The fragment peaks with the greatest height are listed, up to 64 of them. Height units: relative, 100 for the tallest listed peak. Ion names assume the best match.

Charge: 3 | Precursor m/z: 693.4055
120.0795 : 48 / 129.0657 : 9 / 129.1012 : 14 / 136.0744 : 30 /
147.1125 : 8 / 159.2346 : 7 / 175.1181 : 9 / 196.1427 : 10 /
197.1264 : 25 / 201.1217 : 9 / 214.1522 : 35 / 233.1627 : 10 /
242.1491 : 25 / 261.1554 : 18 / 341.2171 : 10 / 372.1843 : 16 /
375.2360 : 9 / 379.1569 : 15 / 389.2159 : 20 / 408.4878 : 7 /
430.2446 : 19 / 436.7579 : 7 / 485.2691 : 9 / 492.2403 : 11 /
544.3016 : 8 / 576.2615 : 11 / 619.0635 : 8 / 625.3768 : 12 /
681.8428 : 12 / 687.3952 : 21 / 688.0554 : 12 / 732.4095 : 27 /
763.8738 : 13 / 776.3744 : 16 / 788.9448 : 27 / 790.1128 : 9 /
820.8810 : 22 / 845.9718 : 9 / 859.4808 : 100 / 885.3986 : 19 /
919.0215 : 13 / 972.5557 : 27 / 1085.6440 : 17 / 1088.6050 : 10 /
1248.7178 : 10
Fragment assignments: Imm-F = 120.08 | Imm-Y = 136.07 | y1 = 175.12 | LS internal = 201.12 | a2 = 214.15 | b2 = 242.15 | b3-NH3 = 372.18 | y3 = 375.24 | SQY internal = 379.16 | b3 = 389.22 | y7++ = 430.24 | b4-NH3 = 485.27 | LSQY internal = 492.24 | y5 = 625.38 | precursor-H2O+++ = 687.40 | y12++ = 732.41 | y13++ = 788.94 | y7 = 859.48 | y15++ = 919.02 | y8 = 972.56 | y9 = 1085.64 | b9-H2O = 1088.61 | y10 = 1248.72
Leading candidate: QLFILSQYLLPHHLLSR (prob. 0.90)
Modified residues: none
Molecular formula: C99H156N26O23
Precursor error: +5.3 ppm
Explained intensity: 66%
Bond coverage: 11 of 16
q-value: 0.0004
Neutral mass: 2077.195 Da

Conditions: Digestion of the proteins employed trypsin. Recorded with HCD fragmentation (instrument: Orbitrap Exploris 480).